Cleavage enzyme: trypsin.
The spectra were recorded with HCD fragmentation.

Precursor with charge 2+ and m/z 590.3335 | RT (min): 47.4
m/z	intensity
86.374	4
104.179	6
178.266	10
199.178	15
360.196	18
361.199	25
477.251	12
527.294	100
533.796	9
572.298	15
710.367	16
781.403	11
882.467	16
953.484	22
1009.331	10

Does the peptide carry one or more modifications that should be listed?
Nope.

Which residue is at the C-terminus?
R = arginine.

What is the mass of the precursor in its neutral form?
The calculation (m/z − 1.00728) × 2 returns 1178.652 Da.

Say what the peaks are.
{"710.367": "y6+", "781.403": "y7+ +A", "882.467": "y8+ +T", "953.484": "y9+ +A", "477.251": "y9++", "533.796": "y10++ +L", "199.178": "a2+"}

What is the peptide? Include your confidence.
LLATAGHQNVR (0.99)

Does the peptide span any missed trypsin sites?
Missed sites: 0.

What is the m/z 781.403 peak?
Identity of m/z 781.403: y7+ - the last 7 residues (AGHQNVR), charge 1+.

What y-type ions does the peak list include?
y6, y7, y8, y9 and y10.